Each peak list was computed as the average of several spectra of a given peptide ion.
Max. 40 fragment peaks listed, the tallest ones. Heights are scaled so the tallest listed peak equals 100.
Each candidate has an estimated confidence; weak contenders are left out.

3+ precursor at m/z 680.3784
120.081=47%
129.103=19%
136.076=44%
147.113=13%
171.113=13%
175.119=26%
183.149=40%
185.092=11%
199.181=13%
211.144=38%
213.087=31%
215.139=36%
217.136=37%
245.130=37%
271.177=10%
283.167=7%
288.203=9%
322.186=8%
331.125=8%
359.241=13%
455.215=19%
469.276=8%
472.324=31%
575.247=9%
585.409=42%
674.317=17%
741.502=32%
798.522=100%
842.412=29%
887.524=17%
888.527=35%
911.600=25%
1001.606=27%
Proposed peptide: MLNSEVPDLELGGVLIALR
Match confidence: secure
Not ruled out: none found
Mods: none
Peak annotations:
| m/z | ion |
|---|---|
| 171.113 | int(LG) |
| 175.119 | y(1) |
| 185.092 | int(PD-CO) |
| 213.087 | int(PD) |
| 217.136 | a(2) |
| 245.130 | b(2) |
| 271.177 | y(2)-NH3 |
| 288.203 | y(2) |
| 331.125 | int(NSE) |
| 359.241 | y(3) |
| 455.215 | int(PDLE) |
| 472.324 | y(4) |
| 575.247 | b(5) |
| 585.409 | y(5) |
| 674.317 | b(6) |
| 741.502 | y(7) |
| 798.522 | y(8) |
| 911.600 | y(9) |

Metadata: The sample originates from Escherichia coli. The experiment used HCD for fragmentation.